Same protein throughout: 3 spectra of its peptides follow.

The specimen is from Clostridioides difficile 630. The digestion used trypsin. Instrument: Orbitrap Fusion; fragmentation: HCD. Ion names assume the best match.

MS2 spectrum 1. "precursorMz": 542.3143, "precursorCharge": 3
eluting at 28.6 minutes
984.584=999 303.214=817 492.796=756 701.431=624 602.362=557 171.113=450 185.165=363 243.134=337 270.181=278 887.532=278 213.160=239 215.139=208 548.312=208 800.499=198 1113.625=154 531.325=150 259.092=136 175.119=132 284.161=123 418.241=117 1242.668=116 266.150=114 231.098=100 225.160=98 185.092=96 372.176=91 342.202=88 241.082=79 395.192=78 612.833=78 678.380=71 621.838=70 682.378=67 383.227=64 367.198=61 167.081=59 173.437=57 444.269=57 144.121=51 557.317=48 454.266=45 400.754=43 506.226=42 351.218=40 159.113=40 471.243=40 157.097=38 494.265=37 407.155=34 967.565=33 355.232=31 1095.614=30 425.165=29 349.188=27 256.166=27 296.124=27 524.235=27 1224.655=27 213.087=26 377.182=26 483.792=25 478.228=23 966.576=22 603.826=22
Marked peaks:
y1	175.119
y2	303.214
y3	418.241
y4	531.325
y5	602.362
y6	701.431
y6^2+	351.218
y7	800.499
y7^2+	400.754
y8	887.532
y8^2+	444.269
y9	984.584
y9^2+	492.796
y10	1113.625
y10^2+	557.317
y11	1242.668
y11^2+	621.838
y12^2+	678.380
b2	171.113
b3	270.181
y9-H2O	966.576
y9-NH3	967.565
y9-H2O^2+	483.792
y10-H2O	1095.614
y10-H2O^2+	548.312
y11-H2O	1224.655
y11-H2O^2+	612.833
int(PS-CO)	157.097
int(PS-H2O)	167.081
int(PS)	185.092
int(IV-CO)	185.165
int(IV)	213.160
int(LE-CO)	215.139
int(EE-CO)	231.098
int(EE-H2O)	241.082
int(LE)	243.134
int(EE)	259.092
int(PSV-H2O)	266.150
int(PSV)	284.161
int(VLE)	342.202
int(LEE)	372.176
int(PSVV)	383.227
int(PSVVA)	454.266
int(VLEE)	471.243
Candidate: GIVLEEPSVVAIDKR
Match probability: 99%

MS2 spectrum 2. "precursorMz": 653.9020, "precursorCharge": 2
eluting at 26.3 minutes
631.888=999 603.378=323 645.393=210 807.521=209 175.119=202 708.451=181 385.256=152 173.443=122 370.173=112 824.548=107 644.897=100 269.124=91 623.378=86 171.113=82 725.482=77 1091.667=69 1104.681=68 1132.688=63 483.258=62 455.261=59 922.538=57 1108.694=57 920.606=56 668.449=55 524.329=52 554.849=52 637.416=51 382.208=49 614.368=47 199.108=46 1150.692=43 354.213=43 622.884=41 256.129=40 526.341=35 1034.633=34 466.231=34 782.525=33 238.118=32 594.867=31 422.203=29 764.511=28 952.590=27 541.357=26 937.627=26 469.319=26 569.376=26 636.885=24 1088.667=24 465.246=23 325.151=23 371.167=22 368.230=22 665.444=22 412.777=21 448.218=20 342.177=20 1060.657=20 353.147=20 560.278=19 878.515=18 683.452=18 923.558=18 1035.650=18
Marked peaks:
y1	175.119
y3	385.256
y4	541.357
y6	725.482
y7	824.548
y7^2+	412.777
y8	937.627
y8^2+	469.319
y9^2+	526.341
y10	1108.694
y10^2+	554.849
y11^2+	603.378
b2	199.108
b3	256.129
b4	370.173
b5	483.258
b9	922.538
b11	1132.688
y3-NH3	368.230
y4-NH3	524.329
y5-NH3	637.416
y6-NH3	708.451
y7-NH3	807.521
y8-NH3	920.606
y10-NH3	1091.667
y11-NH3^2+	594.867
b3-H2O	238.118
b4-NH3	353.147
b5-H2O	465.246
b5-NH3	466.231
a2	171.113
a4	342.177
a5	455.261
precursor-H2O^2+	644.897
precursor-NH3^2+	645.393
int(PGN)	269.124
int(PGNI)	382.208
Candidate: TPGNIVAIRPLR
Match probability: 99%

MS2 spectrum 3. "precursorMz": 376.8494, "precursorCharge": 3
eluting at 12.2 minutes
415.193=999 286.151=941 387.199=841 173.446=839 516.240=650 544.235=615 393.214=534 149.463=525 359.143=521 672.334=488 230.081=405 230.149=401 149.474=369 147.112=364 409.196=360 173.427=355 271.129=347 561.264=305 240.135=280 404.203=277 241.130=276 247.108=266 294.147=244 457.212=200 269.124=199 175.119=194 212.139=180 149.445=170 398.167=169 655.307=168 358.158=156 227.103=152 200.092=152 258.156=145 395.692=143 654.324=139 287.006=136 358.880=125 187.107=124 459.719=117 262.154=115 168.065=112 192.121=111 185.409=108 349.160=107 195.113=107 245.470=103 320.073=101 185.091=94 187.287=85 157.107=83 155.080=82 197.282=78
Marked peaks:
y1	147.112
y2	294.147
y3	457.212
b2	286.151
b3	415.193
b4	544.235
b5	672.334
y2-CH4SO	230.149
y3-CH4SO	393.214
y5-NH3^2+	349.160
b2-NH3	269.124
b3-NH3	398.167
b5-H2O	654.324
b5-NH3	655.307
b6-H2O^2+	409.196
a2	258.156
a3	387.199
a4	516.240
Candidate: REEEKYM[Oxidation]K
Match probability: 99%

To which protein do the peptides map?
Cell shape-determining protein MreB (mreB1, Q18CM0).

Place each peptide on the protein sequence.
GIVLEEPSVVAIDKR (23-37), TPGNIVAIRPLR (55-66), REEEKYMK (219-226).

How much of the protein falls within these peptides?
Of 339 residues, they cover 35 (10%).